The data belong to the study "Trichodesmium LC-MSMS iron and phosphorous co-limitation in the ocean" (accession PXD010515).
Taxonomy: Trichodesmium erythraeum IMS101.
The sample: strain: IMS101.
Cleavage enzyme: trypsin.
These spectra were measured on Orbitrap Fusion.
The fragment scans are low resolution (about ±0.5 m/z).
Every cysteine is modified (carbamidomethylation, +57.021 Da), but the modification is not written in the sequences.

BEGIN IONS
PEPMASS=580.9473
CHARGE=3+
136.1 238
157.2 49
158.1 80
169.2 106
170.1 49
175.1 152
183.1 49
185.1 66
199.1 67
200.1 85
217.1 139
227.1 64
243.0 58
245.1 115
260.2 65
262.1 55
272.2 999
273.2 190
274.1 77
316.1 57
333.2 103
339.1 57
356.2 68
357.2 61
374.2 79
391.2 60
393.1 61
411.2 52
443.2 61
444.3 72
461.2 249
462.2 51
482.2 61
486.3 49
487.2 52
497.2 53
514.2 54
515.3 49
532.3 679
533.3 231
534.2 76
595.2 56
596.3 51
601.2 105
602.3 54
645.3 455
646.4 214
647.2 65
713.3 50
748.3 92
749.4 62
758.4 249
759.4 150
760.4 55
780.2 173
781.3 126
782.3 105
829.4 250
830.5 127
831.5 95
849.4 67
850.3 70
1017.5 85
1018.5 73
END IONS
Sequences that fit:
- LMELNQYTFDVDPR (99%)
Modifications: none
Precursor mass error: +0.7 ppm
Backbone bonds with an ion: 8 of 13
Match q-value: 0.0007
Protein: Large ribosomal subunit protein uL23 (rplW, Q110A9)
Order not shown by the fragments: L1-M2, N5-Y7, F9-D10, V11-D12
Labelled peaks: 175.1 -> y1, 272.2 -> y2, 486.3 -> y4, 748.3 -> y6, 849.4 -> y7, 245.1 -> b2, 374.2 -> b3, 487.2 -> b4, 497.2 -> b8++, 157.2 -> y1-H2O, 158.1 -> y1-NH3, 227.1 -> b2-H2O, 356.2 -> b3-H2O, 217.1 -> a2, 601.2 -> y5 or b5, 136.1 -> imm. Y